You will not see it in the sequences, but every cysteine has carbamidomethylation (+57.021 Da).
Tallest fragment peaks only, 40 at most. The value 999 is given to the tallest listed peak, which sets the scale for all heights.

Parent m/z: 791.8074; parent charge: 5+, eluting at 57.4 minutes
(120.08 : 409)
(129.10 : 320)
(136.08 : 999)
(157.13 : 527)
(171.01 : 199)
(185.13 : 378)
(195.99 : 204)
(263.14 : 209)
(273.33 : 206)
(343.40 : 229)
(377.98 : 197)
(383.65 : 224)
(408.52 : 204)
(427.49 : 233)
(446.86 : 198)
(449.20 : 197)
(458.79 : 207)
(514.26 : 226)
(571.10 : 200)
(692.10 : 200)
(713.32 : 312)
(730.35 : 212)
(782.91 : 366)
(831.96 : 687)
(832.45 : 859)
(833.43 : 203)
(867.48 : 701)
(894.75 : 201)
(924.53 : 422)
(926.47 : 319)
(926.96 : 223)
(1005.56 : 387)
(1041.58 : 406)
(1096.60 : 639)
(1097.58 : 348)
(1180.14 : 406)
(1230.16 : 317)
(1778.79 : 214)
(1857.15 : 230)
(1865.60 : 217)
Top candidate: AIAANEADAVTLDAGLVYDAYLAPNN[Deamidated]LKPVVAEFYGSK
Estimated probability: 30%
Competing matches: AIAANEADAVTLDAGLVYDAYLAPN[Deamidated]NLKPVVAEFYGSK (confidence 25%)
The fragments leave the site open.
Explained peaks, taking the likeliest candidate: [(120.08, "F immonium"), (129.10, "y1-18"), (136.08, "Y immonium"), (157.13, "a2"), (185.13, "b2"), (449.20, "internal-VYDA"), (713.32, "y6-17"), (730.35, "y6"), (832.45, "y15(2+)"), (926.47, "b10")]

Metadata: Derived from Homo sapiens. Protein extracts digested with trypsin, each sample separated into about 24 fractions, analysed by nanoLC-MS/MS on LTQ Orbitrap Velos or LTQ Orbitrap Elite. Digest: trypsin. Precursors were fragmented using HCD.